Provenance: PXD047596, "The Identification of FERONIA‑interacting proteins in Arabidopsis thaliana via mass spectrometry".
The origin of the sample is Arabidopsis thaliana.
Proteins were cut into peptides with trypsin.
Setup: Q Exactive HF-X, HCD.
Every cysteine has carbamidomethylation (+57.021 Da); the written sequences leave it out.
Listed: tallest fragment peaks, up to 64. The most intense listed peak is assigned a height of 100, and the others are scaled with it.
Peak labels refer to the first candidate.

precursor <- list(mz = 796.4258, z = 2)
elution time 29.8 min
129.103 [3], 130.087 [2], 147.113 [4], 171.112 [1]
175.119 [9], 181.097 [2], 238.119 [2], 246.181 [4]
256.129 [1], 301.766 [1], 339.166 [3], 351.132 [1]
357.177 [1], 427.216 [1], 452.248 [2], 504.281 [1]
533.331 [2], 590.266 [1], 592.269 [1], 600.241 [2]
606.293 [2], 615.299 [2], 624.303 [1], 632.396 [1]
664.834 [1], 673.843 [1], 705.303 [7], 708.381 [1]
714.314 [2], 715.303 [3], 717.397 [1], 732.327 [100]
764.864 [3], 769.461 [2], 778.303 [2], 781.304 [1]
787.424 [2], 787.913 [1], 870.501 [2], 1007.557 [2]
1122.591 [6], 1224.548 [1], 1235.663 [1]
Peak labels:
| m/z | ion |
|---|---|
| 147.113 | y(1) +K |
| 246.181 | y(2) +V |
| 533.331 | y(5) +STV |
| 632.396 | y(6) +V |
| 769.461 | y(7) +H |
| 870.501 | y(8) +T |
| 1007.557 | y(9) +H |
| 504.281 | y(9)(2+) |
| 1122.591 | y(10) +D |
| 1235.663 | y(11) +L |
| 717.397 | y(13)(2+) +PT |
| 256.129 | b(3) +TGP |
| 357.177 | b(4) +T |
| 624.303 | b(12)(2+) |
| 673.843 | b(13)(2+) +V |
| 129.103 | y(1)-H2O |
| 130.087 | y(1)-NH3 |
| 708.381 | y(13)-H2O(2+) |
| 238.119 | b(3)-H2O |
| 339.166 | b(4)-H2O |
| 452.248 | b(5)-H2O |
| 615.299 | b(12)-H2O(2+) |
| 664.834 | b(13)-H2O(2+) |
| 787.424 | precursor-H2O(2+) |
| 787.913 | precursor-NH3(2+) |
| 427.216 | PTLD internal |
Leading candidate: TGPTLDHTHVSTVVK - 99%
Mass error: +0.3 ppm; Explained intensity: 27%; Order not shown by the fragments: T1-G2, S11-T12